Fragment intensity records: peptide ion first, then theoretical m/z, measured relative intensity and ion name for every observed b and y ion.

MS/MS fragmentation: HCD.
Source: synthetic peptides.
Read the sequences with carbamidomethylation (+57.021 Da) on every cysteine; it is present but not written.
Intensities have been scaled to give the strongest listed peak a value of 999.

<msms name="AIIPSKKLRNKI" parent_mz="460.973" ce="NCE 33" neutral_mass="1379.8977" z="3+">
<m_z>132.102 185.128 260.197 298.213 322.216 374.240 386.264 450.311 493.827 530.341 542.353 598.896 625.409 643.425 655.438 771.520 899.615 986.647 1083.700</m_z>
<relInt>6 232 9 15 1 5 6 51 111 26 999 281 3 52 11 66 23 39 17</relInt>
<annotation>"y1+" "b2+" "y2+" "b3+" "y5++" "y3+" "y6++" "y7++" "y8++" "y4+" "y9++" "y10++" "b11++" "y5+" "y11++" "y6+" "y7+" "y8+" "y9+"</annotation>
</msms>

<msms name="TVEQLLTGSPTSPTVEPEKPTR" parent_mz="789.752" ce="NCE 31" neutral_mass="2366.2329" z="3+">
<m_z>175.119 201.123 330.166 364.208 373.219 458.225 501.314 571.309 577.314 620.830 684.393 719.880 727.410 763.396 791.907 842.431 856.452 898.973 929.494 955.515 955.521 1019.544 1056.568 1084.066 1153.621 1240.653 1341.701 1438.754</m_z>
<relInt>158 474 192 64 293 291 167 254 347 208 84 999 713 230 517 743 413 509 119 224 224 103 134 62 774 219 97 235</relInt>
<annotation>"y1+" "b2+" "b3+" "y6++" "y3+" "b4+" "y4+" "b5+" "y10++" "y11++" "b6+" "y13++" "y6+" "y14++" "y15++" "y16++" "y7+" "y17++" "b9+" "y18++" "y8+" "y19++" "y9+" "y20++" "y10+" "y11+" "y12+" "y13+"</annotation>
</msms>

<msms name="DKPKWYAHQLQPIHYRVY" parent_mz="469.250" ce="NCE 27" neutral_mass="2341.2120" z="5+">
<m_z>182.081 235.142 244.129 281.150 328.182 341.182 342.843 369.190 385.530 396.889 409.713 423.224 425.732 437.251 439.575 445.232 465.910 474.259 485.261 498.261 508.941 513.761 538.288 563.295 577.791 581.642 594.830 600.314 625.321 634.333 658.859 668.020 698.362 727.389 737.373 762.907 844.439 850.457 889.457 947.510</m_z>
<relInt>301 71 181 21 149 21 224 538 176 16 24 76 53 175 87 51 321 999 296 20 275 330 94 788 228 44 224 621 485 139 145 84 226 66 555 24 33 36 22 199</relInt>
<annotation>"y1+" "b4++" "b2+" "y2+" "b5++" "b3+" "b8+++" "y5++" "b9+++" "y9+++" "b6++" "b10+++" "y6++" "y3+" "y10+++" "b7++" "b11+++" "y7++" "y11+++" "b12+++" "y12+++" "b8++" "y8++" "y13+++" "b9++" "b14+++" "y9++" "y4+" "y14+++" "b10++" "y10++" "y15+++" "b11++" "y11++" "y5+" "y12++" "y13++" "y6+" "b7+" "y7+"</annotation>
</msms>